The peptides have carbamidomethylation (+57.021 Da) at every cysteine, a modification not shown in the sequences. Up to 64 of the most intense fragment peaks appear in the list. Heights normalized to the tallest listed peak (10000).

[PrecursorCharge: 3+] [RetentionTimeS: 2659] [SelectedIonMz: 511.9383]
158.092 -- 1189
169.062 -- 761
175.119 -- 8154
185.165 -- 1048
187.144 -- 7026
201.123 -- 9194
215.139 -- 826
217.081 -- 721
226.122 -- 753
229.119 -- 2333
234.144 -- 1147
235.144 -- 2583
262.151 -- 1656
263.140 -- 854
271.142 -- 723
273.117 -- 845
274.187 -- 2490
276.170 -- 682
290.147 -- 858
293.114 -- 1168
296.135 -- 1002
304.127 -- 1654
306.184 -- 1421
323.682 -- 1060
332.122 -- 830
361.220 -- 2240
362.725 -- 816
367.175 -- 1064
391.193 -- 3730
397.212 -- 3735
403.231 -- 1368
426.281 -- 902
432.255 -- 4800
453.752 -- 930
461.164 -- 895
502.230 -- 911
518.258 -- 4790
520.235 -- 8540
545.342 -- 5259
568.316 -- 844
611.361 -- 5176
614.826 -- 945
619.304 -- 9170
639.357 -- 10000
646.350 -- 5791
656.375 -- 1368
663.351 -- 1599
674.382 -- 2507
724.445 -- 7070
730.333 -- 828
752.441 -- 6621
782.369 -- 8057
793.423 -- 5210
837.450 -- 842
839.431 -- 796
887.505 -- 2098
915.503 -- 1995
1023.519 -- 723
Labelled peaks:
* 158.09 = y1-NH3
* 175.12 = y1
* 201.12 = b2
* 217.08 = int TD
* 229.12 = int VE
* 235.14 = int YV-CO
* 263.14 = int YV
* 273.12 = y2-NH3
* 290.15 = y2
* 391.19 = y3
* 502.23 = y4-H2O
* 520.24 = y4
* 568.32 = b6
* 611.36 = a7
* 619.30 = y5
* 639.36 = b7
* 724.45 = a8
* 752.44 = b8
* 782.37 = y6
* 887.51 = a9
* 915.50 = b9
* 1023.52 = y9
Match: LSRPGGAIYVETDR
Chance of being right: 99%
Modifications: none | Chemical formula: C66H108N20O22 | Cleavages seen: 10 of 13 | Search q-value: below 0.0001 | Precursor neutral mass: 1532.793 Da

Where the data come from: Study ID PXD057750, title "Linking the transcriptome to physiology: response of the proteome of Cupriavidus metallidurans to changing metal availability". Derived from Cupriavidus metallidurans CH34. The sample: medium: Tris-buffered mineral salt medium with sodium gluconate. Protease for the digest: trypsin. How were the spectra acquired? On Orbitrap Exploris 480, using HCD.